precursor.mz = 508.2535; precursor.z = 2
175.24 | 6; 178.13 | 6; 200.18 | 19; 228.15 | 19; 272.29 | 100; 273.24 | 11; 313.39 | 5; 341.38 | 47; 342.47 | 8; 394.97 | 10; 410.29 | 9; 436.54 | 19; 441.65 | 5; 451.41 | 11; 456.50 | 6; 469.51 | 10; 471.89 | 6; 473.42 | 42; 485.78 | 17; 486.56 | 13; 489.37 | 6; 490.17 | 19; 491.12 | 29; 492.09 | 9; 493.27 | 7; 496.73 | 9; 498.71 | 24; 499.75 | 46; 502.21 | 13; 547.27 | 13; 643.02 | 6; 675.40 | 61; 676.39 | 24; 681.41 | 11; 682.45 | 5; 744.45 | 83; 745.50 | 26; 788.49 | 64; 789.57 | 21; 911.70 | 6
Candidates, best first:
1) NLIQC[Carbamidomethyl]DPR: 0.99
PTMs: carbamidomethylation on C5 | Elemental formula: C41H70N14O14S | Monoisotopic mass: 1014.4917 Da | Backbone bonds with an ion: 5 of 7 | From protein: Alpha-tectorin (Tecta, O08523) | Taxon: Mus musculus | Observed mass: 1014.492 Da
Peak annotations: {"y1": 175.24, "a2": 200.18, "b2": 228.15, "y2": 272.29, "a3": 313.39, "b3": 341.38, "y6++": 394.97, "b4-H2O or y7++": 451.41, "b4": 469.51, "y4": 547.27, "y5": 675.40, "y5 13C": 676.39, "b6": 744.45, "b6 13C": 745.50, "y6": 788.49, "y6 13C": 789.57}

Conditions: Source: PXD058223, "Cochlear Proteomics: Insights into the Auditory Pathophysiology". Sample source (organism): Mus musculus. Experimental condition: strain: BALB/c; material: cochlea. Proteins were cut into peptides with trypsin. Spectra were recorded on LTQ Orbitrap Velos using CID fragmentation. Expect fragment mass errors of up to 0.5 m/z.